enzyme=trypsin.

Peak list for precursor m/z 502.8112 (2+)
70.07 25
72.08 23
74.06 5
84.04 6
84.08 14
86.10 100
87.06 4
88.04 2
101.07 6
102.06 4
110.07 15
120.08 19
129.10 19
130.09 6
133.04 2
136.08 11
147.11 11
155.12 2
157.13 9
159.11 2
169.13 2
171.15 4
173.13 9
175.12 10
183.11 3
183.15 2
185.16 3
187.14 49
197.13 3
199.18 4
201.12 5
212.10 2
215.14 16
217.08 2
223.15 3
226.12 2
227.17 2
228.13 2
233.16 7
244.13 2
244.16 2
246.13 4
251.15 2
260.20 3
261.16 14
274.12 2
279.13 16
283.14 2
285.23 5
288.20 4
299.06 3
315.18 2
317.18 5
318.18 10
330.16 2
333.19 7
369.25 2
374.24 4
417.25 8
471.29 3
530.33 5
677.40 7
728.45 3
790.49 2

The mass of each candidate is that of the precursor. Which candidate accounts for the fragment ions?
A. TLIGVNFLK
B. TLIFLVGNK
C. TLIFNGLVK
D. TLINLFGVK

Option: B; peptide: TLIFLVGNK. Matched ions (b and y): 6 for A, 8 for B, 5 for C and 4 for D.

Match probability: 0.99
What each peak is:
147.11  y1
261.16  y2
318.18  y3
417.25  y4
530.33  y5
677.40  y6
790.49  y7
215.14  b2
129.10  y1-H2O
130.09  y1-NH3
244.13  y2-NH3
197.13  b2-H2O
74.06  a1
187.14  a2
199.18  int(LI-CO)
227.17  int(LI)
374.24  int(LIF)
72.08  imm V
84.08  imm K-NH3
86.10  imm L/I
87.06  imm N
120.08  imm F